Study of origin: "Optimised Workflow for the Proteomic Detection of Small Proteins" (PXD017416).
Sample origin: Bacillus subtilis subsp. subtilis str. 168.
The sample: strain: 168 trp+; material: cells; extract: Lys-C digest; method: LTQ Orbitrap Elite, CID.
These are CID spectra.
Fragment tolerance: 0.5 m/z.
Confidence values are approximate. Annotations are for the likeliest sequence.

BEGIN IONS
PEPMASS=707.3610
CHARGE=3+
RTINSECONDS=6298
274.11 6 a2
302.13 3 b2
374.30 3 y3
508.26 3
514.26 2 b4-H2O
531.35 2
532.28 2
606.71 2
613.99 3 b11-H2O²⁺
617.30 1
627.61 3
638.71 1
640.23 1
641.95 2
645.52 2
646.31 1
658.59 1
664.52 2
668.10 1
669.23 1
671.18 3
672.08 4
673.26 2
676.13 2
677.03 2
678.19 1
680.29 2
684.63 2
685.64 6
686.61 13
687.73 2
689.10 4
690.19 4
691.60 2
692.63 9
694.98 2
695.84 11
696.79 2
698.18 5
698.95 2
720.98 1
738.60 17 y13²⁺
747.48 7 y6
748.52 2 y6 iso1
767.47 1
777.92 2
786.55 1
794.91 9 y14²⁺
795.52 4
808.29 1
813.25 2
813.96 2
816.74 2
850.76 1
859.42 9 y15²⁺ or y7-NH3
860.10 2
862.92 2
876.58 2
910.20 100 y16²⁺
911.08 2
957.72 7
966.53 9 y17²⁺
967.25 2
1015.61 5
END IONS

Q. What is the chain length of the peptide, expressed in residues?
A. Length: 18 residues.

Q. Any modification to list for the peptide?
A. Yes. Mods: carbamidomethylation on the N-terminus.

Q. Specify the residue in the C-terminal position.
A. Lysine, written K.

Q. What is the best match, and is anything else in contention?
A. [Carbamidomethyl]-MLTEIGEVENAEPYIRAK
Probability: 0.90
Also possible: none in contention